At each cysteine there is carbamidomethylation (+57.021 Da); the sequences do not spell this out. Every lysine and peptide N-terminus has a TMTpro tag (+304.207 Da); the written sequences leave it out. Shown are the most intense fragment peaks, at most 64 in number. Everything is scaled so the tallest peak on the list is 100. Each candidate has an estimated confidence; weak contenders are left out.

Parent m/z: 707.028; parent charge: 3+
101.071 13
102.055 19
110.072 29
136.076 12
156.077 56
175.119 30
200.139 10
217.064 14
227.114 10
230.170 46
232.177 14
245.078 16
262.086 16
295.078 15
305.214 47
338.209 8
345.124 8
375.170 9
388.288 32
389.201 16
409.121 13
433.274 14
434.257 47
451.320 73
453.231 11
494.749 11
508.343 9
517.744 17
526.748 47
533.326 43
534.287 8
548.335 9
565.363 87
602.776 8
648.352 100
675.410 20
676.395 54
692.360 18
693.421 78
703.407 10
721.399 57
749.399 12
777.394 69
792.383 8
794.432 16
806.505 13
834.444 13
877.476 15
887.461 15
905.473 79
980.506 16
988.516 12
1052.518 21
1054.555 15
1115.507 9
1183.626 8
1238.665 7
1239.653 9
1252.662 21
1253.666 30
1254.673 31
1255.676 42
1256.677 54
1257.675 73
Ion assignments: y1 (451.320), y2 (565.363), y3 (693.421), y4 (806.505), b1 (434.257), b2 (533.326), b3 (648.352), b4 (777.394), y2-NH3 (548.335), y3-H2O (675.410), y3-NH3 (676.395), a4 (749.399), internal M[Oxidation]NI (375.170), internal M[Oxidation]M[Oxidation]N (409.121), imm Q (101.071), imm E (102.055), tag ion (305.214)
Leading candidate: EVDEQM[Oxidation]M[Oxidation]NIQNK (prob. 0.99)
Mods: oxidation on M6 and oxidation on M7; Calculated monoisotopic mass: 2118.0582 Da; Matched intensity: 40%; Bonds covered: 8 of 11; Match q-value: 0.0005; Stretches of unproven order: Q5-N8

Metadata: Sample source (organism): Arabidopsis thaliana. The sample: material: seedlings; medium: MS solid medium. Digestion: trypsin. The instrument in this experiment was Q Exactive HF; ions were fragmented by HCD.